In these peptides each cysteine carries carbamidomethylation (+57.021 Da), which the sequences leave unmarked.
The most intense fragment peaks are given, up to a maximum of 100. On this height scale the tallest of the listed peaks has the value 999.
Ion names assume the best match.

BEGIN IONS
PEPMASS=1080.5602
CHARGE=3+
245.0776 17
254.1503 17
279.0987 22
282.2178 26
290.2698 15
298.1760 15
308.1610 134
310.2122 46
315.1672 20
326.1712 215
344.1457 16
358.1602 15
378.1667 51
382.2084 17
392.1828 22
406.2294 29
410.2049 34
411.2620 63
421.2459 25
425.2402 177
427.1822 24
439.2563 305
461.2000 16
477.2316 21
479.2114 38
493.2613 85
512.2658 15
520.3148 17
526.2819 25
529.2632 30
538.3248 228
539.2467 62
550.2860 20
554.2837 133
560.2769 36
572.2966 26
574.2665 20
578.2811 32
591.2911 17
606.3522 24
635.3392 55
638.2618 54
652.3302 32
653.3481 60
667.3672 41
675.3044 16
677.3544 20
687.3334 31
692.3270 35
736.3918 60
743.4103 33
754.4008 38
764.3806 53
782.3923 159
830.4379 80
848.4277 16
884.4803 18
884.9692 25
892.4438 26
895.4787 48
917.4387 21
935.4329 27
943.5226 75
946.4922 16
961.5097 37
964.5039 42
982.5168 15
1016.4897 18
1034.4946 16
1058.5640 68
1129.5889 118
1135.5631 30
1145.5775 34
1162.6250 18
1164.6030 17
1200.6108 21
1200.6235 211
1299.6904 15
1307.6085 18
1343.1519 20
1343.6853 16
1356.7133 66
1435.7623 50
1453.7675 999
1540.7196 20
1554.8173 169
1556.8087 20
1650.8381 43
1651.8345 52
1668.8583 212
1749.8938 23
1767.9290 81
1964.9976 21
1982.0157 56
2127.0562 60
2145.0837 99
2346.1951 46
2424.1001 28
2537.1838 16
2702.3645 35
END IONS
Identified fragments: [(406.2294, "y4"), (493.2613, "y5 +S"), (606.3522, "y6 +I"), (743.4103, "y7 +H"), (830.4379, "y8 +S"), (943.5226, "y9 +L"), (1129.5889, "y11 +AD"), (1200.6235, "y12 +A"), (1299.6904, "y13 +V"), (1356.7133, "y14 +G"), (1453.7675, "y15 +P"), (1554.8173, "y16 +T"), (1668.8583, "y17 +N"), (1767.9290, "y18 +V"), (1982.0157, "y20 +DV"), (2145.0837, "y21 +Y"), (2702.3645, "y26"), (326.1712, "b3 +(fo)-LSP"), (439.2563, "b4 +L"), (538.3248, "b5 +V"), (653.3481, "b6 +D"), (782.3923, "b7 +E"), (895.4787, "b8 +L"), (982.5168, "b9 +S"), (1435.7623, "y15-H2O"), (1650.8381, "y17-H2O"), (1651.8345, "y17-NH3"), (1964.9976, "y20-NH3"), (2127.0562, "y21-H2O"), (1164.6030, "y23-NH3²⁺"), (308.1610, "b3-H2O"), (421.2459, "b4-H2O"), (520.3148, "b5-H2O"), (635.3392, "b6-H2O"), (764.3806, "b7-H2O"), (964.5039, "b9-H2O"), (298.1760, "a3"), (411.2620, "a4"), (754.4008, "a7"), (245.0776, "internal DE"), (254.1503, "internal PGV"), (279.0987, "internal YD"), (310.2122, "internal PLV"), (315.1672, "internal VNT"), (344.1457, "internal VDE"), (358.1602, "internal DEL"), (378.1667, "internal YDV"), (392.1828, "internal LYD"), (425.2402, "internal PLVD"), (477.2316, "internal YDVV"), (479.2114, "internal SLYD"), (554.2837, "internal PLVDE"), (667.3672, "internal PLVDEL")]
Suggested sequence: (fo)-LSPLVDELSLYDVVNTPGVAADLSHISSTAK (prob. 80%) or LS(fo)PLVDELSLYDVVNTPGVAADLSHISSTAK (prob. 10%)
The fragments leave the site open.
From protein: Malate dehydrogenase (SMACR_07106, A0A8S8ZPP0); Residues: 23-53; Protein's organism: Sordaria macrospora; Precursor neutral mass: 3238.659 Da

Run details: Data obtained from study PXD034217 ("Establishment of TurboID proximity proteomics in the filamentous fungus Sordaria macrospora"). Taxonomy: Sordaria macrospora. Recorded for this sample: material: mycelium; medium: Sordaria Westergaard's medium with 50 nM biotin and 40 mg/L arginine; time: 4 days growth; treatment: biotin boost 10 µM, 30 min; extract: biotin affinity purification (Strep-Tactin). Protein digestion was performed with trypsin. Acquired on Q Exactive HF. Charge deconvolution was applied to those fragments whose charge was readable.